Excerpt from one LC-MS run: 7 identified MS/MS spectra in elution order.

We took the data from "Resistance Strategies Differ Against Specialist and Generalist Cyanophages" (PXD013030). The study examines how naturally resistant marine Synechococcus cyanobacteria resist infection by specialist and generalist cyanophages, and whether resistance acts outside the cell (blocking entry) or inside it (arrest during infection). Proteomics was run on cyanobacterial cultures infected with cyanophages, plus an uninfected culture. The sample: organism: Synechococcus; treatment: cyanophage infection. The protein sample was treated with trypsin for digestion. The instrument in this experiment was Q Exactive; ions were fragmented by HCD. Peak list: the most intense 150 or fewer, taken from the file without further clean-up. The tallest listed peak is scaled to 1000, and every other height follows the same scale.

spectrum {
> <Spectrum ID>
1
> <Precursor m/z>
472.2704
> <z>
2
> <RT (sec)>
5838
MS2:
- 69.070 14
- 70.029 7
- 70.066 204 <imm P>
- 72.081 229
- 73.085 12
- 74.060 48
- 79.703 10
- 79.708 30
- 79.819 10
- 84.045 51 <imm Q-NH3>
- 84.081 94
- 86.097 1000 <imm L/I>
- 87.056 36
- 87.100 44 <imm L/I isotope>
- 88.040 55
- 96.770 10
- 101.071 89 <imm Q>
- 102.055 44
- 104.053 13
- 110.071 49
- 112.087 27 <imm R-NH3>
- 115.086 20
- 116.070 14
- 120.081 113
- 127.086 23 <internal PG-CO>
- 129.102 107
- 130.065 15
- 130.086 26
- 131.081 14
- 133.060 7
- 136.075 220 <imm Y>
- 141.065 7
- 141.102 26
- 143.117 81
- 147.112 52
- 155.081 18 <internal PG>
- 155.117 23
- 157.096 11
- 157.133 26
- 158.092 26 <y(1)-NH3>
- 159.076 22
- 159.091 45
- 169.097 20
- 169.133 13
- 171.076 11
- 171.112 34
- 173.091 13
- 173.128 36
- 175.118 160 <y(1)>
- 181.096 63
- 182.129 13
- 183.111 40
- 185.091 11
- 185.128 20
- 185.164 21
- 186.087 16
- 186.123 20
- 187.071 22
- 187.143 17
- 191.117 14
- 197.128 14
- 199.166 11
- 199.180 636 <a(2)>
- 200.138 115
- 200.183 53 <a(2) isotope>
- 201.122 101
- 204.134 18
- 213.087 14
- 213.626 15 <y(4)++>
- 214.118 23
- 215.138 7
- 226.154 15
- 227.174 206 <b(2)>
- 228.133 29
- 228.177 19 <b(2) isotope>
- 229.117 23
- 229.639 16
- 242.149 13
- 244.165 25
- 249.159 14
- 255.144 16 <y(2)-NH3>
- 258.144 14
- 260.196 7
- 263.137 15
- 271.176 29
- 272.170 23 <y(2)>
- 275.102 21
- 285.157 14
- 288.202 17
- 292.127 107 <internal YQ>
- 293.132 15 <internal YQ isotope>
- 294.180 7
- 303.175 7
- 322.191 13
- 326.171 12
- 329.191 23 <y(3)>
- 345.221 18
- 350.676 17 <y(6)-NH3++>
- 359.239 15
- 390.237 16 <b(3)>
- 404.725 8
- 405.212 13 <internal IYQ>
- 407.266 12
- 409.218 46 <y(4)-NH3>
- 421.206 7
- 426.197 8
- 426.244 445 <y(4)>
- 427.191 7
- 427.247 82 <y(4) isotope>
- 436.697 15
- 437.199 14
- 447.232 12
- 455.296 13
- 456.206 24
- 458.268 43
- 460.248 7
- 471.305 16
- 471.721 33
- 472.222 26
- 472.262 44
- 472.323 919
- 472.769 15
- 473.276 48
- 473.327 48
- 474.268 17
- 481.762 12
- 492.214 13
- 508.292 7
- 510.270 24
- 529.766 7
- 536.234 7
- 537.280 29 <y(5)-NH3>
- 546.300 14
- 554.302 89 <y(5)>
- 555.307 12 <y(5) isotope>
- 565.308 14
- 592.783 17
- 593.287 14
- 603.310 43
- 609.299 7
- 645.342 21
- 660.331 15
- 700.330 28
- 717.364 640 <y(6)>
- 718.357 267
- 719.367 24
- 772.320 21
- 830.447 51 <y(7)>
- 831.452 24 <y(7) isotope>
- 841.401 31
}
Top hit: LIYQPGPR, 0.99
Modifications: none

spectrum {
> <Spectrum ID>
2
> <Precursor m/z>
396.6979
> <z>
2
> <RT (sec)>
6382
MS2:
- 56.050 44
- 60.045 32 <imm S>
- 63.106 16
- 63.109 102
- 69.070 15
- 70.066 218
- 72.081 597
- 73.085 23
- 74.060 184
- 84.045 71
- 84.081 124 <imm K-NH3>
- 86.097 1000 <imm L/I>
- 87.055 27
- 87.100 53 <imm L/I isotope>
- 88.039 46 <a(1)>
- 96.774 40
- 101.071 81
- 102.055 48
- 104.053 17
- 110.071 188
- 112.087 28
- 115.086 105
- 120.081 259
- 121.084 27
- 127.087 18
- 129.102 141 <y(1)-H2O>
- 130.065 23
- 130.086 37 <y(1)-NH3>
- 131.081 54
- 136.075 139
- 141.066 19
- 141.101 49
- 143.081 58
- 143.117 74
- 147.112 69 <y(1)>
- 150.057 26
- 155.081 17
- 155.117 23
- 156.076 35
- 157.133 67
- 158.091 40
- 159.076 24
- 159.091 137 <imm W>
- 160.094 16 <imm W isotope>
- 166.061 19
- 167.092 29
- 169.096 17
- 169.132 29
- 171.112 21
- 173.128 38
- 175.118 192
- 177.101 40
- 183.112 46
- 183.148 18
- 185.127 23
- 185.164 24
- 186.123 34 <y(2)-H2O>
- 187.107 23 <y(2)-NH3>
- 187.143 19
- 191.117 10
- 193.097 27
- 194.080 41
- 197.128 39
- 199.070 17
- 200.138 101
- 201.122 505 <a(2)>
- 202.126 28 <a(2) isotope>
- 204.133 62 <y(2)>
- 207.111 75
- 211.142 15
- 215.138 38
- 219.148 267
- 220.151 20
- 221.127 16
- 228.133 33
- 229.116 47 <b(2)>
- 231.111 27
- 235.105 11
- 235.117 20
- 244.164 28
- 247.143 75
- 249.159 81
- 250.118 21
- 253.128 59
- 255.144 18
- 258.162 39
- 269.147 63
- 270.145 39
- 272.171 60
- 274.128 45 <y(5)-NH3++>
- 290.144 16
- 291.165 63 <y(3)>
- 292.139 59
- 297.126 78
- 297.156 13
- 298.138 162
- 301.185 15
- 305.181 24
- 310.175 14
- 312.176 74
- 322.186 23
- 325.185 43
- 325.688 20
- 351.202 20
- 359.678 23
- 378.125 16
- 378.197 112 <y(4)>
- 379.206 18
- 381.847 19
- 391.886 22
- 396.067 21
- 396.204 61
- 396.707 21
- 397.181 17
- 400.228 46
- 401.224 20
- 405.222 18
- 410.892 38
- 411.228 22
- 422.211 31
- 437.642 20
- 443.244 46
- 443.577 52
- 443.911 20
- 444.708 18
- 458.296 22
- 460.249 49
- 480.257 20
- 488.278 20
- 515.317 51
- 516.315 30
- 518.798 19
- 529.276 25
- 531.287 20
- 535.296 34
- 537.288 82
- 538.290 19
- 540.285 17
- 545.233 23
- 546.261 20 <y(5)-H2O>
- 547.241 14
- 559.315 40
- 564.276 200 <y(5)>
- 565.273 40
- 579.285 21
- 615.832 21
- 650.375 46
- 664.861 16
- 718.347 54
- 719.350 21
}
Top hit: DLWSSGK, 0.95
Modifications: none

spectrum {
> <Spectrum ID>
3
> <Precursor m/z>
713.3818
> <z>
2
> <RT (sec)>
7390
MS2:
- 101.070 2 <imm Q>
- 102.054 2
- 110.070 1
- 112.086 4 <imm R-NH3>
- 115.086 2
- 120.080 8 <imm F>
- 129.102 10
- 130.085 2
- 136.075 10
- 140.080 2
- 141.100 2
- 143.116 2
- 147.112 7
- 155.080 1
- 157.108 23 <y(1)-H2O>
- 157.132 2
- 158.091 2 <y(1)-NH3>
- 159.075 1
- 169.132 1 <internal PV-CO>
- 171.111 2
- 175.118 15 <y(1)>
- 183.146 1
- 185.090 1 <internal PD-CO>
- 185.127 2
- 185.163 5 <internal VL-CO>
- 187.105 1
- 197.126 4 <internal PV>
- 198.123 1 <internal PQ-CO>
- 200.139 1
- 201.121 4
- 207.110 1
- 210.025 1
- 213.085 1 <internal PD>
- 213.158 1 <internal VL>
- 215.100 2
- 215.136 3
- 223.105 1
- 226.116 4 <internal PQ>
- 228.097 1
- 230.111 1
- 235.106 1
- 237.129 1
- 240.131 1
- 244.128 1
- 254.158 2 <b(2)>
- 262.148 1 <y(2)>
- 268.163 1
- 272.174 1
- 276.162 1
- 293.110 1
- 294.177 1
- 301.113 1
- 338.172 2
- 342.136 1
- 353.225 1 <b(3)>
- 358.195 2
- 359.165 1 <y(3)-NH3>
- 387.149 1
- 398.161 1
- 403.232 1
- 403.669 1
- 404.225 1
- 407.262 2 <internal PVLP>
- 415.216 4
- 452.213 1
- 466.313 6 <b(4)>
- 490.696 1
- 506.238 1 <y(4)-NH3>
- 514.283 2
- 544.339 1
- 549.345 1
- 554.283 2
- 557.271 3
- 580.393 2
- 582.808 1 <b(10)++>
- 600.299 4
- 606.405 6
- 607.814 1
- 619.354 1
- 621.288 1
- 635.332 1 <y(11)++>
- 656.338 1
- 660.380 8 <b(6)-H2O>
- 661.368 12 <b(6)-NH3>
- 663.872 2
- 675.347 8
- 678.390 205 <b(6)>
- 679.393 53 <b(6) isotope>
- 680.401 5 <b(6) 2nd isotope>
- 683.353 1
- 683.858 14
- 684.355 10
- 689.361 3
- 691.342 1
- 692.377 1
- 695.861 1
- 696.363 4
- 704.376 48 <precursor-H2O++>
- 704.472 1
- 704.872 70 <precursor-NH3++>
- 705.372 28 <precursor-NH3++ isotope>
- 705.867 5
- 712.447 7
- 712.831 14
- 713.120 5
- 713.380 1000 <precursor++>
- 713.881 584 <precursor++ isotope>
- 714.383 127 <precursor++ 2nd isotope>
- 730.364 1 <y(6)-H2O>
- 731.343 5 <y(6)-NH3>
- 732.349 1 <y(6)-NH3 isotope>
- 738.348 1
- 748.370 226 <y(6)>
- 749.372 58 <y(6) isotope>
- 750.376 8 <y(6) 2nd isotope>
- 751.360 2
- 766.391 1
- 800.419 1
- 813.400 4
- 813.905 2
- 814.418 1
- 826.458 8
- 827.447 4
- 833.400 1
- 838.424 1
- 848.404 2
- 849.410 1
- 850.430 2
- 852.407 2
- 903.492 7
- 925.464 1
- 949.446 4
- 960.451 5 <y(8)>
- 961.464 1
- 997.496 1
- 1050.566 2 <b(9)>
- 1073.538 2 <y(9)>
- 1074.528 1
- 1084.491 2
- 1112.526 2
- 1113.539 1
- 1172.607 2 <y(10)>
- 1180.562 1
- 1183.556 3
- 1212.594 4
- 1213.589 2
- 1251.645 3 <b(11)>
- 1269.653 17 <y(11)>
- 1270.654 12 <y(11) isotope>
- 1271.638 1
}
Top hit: RPVLPDPQFNSR, 0.90
Modifications: none

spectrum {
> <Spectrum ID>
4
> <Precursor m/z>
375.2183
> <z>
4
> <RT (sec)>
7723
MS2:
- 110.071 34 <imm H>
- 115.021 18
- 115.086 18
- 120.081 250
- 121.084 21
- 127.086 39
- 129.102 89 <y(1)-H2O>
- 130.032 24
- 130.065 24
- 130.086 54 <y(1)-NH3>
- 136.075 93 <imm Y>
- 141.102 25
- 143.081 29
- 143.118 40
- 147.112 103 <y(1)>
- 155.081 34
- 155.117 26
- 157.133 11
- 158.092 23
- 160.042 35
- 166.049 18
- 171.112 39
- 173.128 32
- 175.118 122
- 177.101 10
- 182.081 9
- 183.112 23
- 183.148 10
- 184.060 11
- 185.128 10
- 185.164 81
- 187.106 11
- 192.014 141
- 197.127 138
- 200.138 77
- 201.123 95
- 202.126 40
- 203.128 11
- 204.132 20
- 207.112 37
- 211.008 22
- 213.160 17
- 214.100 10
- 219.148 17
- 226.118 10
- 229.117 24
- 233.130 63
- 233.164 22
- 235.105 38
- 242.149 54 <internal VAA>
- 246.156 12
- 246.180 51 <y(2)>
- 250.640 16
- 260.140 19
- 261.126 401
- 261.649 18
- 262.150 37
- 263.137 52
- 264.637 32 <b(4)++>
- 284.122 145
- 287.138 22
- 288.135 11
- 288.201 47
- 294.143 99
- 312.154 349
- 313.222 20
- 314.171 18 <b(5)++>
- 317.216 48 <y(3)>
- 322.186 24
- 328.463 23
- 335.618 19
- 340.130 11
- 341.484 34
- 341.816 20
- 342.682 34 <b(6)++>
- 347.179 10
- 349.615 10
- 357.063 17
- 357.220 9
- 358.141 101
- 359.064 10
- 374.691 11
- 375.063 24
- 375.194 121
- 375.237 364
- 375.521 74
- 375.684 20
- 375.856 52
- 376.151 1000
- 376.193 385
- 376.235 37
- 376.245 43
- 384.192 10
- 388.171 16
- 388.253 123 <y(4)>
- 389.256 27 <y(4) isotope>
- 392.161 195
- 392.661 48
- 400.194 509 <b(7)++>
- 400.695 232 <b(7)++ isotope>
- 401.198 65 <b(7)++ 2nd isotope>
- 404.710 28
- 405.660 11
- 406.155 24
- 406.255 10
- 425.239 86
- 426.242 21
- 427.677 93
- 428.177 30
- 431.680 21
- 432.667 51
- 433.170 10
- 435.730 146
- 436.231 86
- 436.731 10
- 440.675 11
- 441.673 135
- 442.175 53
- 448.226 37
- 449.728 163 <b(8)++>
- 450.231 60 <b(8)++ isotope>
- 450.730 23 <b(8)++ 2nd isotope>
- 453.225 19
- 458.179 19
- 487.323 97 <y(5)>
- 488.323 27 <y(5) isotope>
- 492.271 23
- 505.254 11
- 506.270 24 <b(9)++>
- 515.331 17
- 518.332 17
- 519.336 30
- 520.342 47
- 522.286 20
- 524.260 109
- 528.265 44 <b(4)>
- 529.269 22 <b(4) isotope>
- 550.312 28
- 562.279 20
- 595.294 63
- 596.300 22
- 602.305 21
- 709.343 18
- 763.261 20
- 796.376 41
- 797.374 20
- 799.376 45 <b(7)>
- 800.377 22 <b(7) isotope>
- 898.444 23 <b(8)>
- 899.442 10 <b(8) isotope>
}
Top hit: RYAHVGDVIVAAVK, 0.99
Modifications: none

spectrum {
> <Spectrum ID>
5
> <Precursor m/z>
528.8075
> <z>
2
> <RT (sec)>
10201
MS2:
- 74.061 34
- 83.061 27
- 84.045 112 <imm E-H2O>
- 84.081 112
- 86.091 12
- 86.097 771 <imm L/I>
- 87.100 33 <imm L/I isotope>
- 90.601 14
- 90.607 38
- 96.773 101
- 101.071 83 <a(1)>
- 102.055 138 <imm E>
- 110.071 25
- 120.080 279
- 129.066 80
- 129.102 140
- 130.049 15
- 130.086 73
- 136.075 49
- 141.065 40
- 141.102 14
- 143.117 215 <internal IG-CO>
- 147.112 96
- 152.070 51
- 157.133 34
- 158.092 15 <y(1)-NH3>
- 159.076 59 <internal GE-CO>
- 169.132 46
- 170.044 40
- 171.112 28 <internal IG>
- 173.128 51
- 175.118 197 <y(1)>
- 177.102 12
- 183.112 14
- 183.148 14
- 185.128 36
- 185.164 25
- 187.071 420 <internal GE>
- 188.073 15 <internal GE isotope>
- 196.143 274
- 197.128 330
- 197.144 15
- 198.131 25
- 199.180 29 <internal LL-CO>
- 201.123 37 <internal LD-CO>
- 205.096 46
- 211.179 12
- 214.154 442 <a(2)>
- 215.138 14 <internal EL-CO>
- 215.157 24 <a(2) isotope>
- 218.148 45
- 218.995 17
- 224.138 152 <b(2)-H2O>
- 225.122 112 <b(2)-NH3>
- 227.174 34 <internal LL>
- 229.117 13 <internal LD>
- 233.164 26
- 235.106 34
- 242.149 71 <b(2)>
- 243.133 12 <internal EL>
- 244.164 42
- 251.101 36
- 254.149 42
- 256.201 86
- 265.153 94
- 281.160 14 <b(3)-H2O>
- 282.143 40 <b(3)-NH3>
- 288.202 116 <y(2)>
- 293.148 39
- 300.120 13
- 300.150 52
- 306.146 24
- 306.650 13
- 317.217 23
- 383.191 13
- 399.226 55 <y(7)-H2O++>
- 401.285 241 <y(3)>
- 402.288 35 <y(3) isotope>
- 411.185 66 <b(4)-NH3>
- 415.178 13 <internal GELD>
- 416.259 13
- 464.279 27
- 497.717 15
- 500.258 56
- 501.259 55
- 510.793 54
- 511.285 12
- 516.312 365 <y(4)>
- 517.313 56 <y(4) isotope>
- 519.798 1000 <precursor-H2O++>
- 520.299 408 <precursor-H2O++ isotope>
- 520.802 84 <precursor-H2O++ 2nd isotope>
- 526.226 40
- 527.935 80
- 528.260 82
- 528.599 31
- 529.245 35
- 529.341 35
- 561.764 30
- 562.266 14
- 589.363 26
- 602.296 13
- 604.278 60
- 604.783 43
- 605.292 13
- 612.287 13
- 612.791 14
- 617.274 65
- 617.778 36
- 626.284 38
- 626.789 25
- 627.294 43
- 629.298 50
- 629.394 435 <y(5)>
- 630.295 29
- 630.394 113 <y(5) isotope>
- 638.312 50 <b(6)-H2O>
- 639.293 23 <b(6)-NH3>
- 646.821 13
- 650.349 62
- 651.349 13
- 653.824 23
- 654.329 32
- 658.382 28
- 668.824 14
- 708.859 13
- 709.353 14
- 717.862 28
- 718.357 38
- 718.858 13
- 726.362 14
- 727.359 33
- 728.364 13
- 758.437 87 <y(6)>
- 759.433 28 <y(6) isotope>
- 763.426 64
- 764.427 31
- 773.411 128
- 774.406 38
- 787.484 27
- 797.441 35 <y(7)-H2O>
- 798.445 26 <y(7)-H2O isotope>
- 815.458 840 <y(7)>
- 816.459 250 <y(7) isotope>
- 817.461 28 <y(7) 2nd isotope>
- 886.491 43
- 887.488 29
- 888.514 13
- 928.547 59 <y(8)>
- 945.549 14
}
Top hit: QIGELDLLR, 0.99
Modifications: none

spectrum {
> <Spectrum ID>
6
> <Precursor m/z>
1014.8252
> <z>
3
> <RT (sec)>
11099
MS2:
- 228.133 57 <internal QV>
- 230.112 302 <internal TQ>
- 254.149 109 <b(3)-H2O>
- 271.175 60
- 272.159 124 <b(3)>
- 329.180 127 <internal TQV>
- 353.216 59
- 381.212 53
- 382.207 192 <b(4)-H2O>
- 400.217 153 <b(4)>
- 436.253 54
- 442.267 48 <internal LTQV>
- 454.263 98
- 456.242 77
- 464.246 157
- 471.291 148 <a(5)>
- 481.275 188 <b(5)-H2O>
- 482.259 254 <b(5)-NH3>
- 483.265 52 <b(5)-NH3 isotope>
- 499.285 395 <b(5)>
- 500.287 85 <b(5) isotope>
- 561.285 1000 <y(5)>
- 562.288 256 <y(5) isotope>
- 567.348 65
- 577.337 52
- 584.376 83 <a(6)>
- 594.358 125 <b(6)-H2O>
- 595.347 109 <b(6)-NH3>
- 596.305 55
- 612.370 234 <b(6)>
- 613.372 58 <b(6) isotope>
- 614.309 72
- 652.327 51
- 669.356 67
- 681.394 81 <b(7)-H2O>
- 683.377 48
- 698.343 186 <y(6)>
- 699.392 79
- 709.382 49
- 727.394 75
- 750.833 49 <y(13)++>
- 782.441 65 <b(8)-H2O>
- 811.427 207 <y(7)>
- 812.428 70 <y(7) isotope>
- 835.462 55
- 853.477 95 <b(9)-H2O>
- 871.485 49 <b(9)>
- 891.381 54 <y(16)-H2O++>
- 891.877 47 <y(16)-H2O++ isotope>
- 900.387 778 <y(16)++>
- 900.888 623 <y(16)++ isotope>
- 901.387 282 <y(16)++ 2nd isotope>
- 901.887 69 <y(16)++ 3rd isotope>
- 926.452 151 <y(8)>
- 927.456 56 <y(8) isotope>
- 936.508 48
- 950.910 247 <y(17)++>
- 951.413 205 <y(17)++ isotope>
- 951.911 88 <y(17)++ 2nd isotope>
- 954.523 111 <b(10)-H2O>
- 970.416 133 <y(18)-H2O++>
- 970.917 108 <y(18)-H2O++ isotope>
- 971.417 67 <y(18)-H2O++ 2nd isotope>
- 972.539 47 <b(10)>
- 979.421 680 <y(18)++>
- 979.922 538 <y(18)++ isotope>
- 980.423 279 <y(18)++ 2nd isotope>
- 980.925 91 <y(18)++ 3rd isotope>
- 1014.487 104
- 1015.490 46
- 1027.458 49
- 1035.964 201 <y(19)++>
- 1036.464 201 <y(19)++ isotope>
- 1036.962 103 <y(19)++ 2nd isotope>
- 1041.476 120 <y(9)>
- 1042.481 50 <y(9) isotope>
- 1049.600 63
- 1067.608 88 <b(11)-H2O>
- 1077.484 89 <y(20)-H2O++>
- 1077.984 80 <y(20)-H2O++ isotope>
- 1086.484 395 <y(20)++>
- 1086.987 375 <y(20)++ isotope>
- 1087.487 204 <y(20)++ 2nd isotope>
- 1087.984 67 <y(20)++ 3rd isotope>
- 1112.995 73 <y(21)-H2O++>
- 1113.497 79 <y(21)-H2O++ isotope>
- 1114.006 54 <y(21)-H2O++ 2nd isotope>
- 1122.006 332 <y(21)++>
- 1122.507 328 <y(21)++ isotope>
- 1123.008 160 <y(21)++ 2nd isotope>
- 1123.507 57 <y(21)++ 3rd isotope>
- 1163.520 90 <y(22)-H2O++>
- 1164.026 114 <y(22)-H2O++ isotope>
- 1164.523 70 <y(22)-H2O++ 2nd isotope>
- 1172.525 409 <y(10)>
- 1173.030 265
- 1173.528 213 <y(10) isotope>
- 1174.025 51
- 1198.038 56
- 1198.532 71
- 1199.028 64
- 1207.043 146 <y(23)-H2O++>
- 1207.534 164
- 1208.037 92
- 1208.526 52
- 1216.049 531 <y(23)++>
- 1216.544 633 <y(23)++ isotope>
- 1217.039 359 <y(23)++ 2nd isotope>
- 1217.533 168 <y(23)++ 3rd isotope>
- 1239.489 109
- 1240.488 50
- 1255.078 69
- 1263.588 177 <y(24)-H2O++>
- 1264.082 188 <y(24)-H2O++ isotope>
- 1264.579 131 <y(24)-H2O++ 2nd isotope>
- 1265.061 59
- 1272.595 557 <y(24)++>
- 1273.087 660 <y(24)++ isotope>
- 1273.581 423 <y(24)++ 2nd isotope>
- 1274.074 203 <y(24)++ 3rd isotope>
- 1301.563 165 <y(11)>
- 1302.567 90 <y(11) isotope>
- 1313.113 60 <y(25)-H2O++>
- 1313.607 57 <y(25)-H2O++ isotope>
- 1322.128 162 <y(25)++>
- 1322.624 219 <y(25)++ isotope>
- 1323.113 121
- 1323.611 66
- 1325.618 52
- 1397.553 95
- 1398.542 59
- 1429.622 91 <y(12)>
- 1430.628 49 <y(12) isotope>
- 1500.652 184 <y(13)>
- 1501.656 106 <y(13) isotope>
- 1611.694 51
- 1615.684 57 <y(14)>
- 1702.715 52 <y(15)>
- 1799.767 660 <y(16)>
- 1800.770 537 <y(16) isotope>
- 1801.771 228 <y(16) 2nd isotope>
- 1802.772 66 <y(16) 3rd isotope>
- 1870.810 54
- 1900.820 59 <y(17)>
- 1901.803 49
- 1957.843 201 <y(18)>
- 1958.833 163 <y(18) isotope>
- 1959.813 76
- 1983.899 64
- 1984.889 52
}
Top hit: GLTQVLSTATLGTPSDAQEMDDLHPSTEK, 0.99
Modifications: none

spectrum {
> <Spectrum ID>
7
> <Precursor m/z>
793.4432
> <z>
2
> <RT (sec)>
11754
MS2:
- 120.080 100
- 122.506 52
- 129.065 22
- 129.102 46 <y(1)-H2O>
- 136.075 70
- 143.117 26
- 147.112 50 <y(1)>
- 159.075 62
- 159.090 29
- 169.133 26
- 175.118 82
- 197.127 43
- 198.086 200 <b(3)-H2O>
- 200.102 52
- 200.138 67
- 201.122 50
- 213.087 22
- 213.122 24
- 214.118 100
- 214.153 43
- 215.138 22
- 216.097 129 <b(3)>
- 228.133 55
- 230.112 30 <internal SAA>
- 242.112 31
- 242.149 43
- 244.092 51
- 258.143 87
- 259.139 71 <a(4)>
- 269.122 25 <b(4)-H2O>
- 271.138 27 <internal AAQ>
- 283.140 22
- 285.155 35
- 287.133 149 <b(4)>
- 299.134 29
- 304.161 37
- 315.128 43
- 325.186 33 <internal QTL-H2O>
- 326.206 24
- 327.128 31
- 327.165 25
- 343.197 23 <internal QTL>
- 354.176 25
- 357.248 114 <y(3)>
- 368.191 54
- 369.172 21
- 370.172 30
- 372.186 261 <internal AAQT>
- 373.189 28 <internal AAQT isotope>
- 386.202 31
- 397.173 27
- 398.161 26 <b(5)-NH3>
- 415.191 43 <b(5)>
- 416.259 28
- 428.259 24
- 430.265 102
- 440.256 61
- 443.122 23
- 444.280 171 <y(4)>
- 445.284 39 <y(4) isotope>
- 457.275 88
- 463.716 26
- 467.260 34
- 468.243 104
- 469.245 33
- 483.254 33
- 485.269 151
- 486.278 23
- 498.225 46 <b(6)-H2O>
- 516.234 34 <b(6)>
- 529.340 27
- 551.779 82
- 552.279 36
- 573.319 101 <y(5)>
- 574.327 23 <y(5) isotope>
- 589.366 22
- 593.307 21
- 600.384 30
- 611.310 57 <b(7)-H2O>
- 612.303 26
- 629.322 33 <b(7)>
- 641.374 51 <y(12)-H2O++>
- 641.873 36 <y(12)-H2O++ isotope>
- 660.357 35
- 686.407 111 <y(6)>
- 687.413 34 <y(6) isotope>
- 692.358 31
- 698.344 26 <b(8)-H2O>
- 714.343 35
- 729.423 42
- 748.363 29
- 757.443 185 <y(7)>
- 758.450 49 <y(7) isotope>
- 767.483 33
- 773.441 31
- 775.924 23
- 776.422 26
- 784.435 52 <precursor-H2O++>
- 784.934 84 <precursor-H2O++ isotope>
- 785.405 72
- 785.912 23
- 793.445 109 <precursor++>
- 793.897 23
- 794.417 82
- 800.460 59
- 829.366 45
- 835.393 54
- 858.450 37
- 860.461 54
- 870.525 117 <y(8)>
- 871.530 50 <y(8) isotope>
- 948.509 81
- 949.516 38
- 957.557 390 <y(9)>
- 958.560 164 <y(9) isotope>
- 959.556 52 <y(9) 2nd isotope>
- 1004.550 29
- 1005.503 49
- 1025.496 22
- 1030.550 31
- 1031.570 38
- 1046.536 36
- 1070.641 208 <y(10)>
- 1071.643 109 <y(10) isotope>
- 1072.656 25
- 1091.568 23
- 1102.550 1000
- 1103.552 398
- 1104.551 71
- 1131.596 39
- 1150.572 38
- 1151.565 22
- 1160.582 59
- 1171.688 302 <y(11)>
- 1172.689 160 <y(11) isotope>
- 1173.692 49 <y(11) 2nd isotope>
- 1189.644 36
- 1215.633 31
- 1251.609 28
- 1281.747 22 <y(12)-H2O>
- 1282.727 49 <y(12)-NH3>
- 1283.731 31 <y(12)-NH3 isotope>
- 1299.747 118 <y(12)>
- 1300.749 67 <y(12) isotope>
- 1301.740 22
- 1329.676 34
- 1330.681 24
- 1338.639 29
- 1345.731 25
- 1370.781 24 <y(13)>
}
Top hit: GSAAQTLSLALESPLK, 0.99
Modifications: none